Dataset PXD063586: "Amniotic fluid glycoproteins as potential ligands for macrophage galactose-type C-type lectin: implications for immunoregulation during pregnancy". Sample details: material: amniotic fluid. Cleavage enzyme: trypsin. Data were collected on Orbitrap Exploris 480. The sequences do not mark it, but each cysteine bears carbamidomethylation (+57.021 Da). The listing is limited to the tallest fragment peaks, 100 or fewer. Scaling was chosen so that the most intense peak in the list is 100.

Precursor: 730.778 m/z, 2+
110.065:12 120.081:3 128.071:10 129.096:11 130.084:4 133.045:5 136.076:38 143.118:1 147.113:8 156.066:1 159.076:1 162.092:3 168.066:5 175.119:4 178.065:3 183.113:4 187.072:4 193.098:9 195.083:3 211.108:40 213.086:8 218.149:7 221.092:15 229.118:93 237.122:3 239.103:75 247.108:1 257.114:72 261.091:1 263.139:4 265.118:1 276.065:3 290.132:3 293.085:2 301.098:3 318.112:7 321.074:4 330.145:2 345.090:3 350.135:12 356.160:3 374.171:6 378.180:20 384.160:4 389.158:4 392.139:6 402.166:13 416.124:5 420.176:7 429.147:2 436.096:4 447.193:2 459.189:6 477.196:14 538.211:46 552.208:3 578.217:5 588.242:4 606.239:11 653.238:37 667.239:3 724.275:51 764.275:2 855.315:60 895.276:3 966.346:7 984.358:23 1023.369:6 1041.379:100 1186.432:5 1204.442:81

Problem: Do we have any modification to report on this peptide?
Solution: Yes. Modification list: an acetaldehyde adduct on the N-terminus.

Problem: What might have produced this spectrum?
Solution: [+26.0157]-ETYGEMADCCAK
ID confidence: strong
Runners-up: -

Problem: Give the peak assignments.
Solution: 147.113 y1, 218.149 y2, 378.180 y3, 538.211 y4, 653.238 y5, 724.275 y6, 855.315 y7, 984.358 y8, 1041.379 y9, 1204.442 y10, 156.066 b1, 257.114 b2, 420.176 b3, 477.196 b4, 606.239 b5, 130.084 y1-NH3, 966.346 y8-H2O, 1023.369 y9-H2O, 1186.432 y10-H2O, 239.103 b2-H2O, 402.166 b3-H2O, 459.189 b4-H2O, 128.071 a1, 229.118 a2, 159.076 GE-CO internal, 187.072 GE internal, 193.098 YG-CO internal, 221.092 YG internal, 237.122 TY-CO internal, 247.108 TY-H2O internal, 261.091 EM internal, 265.118 TY internal, 276.065 DC internal, 318.112 GEM internal, 350.135 YGE internal, 436.096 DCC internal, 136.076 imm(Y)

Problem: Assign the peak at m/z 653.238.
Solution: m/z 653.238 is y5: the last 5 residues (DCCAK), charge 1+.